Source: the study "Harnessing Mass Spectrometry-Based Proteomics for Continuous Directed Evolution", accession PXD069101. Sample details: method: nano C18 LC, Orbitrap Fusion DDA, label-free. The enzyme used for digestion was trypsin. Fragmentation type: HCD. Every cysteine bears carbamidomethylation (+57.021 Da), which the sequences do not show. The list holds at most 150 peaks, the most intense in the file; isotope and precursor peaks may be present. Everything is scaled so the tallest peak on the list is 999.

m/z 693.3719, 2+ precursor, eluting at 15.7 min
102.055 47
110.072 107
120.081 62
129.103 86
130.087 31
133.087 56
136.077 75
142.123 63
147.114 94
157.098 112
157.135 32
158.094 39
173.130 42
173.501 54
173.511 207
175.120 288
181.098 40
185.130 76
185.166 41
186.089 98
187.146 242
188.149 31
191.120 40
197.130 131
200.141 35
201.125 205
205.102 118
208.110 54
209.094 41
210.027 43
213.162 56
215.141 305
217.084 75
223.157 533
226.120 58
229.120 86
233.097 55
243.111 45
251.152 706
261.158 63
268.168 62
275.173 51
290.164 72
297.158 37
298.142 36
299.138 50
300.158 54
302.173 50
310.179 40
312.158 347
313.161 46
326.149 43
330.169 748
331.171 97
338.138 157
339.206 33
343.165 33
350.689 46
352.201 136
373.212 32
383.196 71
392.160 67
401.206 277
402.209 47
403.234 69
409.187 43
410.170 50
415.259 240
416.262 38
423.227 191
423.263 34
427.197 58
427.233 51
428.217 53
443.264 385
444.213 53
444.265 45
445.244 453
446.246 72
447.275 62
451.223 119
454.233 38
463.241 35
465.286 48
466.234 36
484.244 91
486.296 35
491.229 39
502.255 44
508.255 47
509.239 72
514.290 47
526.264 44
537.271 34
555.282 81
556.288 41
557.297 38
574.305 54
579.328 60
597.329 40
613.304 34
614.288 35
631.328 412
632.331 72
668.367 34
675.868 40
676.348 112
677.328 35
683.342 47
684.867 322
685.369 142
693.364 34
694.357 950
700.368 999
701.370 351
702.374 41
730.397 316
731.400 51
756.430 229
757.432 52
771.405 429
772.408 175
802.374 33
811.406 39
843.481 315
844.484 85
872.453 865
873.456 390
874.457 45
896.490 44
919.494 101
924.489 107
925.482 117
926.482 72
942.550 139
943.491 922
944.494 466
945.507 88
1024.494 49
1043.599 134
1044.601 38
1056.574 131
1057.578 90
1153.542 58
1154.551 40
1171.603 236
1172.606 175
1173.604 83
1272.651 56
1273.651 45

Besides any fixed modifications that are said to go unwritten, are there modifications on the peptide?
Modifications to report: none.

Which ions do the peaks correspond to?
m/z 102.055: E immonium
m/z 157.135: internal-IA-CO
m/z 158.094: y1-NH3+
m/z 175.120: y1+
m/z 185.130: internal-IA
m/z 187.146: a2+
m/z 188.149: a2+ 13C
m/z 197.130: b2-H2O+
m/z 201.125: internal-DI-CO
m/z 215.141: b2+
m/z 217.084: internal-TD
m/z 229.120: internal-DI
m/z 298.142: internal-PAE
m/z 300.158: internal-DIA
m/z 302.173: a3+
m/z 312.158: b3-H2O+
m/z 313.161: b3-H2O+ 13C
m/z 330.169: b3+
m/z 331.171: b3+ 13C
m/z 350.689: y6++
m/z 401.206: internal-TDIA
m/z 402.209: internal-TDIA 13C
m/z 403.234: y3+
m/z 428.217: y8-NH3++
m/z 463.241: y9-H2O++
m/z 486.296: a5+
m/z 514.290: b5+
m/z 597.329: b6-H2O+
m/z 668.367: b7-H2O+
m/z 683.342: y6-NH3+
m/z 700.368: y6+
m/z 701.370: y6+ 13C
m/z 702.374: y6+ 13C2
m/z 771.405: y7+
m/z 772.408: y7+ 13C
m/z 872.453: y8+
m/z 873.456: y8+ 13C
m/z 874.457: y8+ 13C2
m/z 925.482: y9-H2O+
m/z 926.482: y9-H2O+ 13C
m/z 943.491: y9+
m/z 944.494: y9+ 13C
m/z 1056.574: y10+
m/z 1057.578: y10+ 13C
m/z 1171.603: y11+
m/z 1172.606: y11+ 13C
m/z 1173.604: y11+ 13C2
m/z 1272.651: y12+
m/z 1273.651: y12+ 13C

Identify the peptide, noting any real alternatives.
1. ITDIATAPAEIDR (confidence 0.99)

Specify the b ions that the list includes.
b2, b3 and b5.

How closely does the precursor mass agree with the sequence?
Theoretical m/z 693.3672; mass error +6.8 ppm.

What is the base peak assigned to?
At m/z 700.368: y6+, corresponding to the last 6 residues (PAEIDR), charge 1+.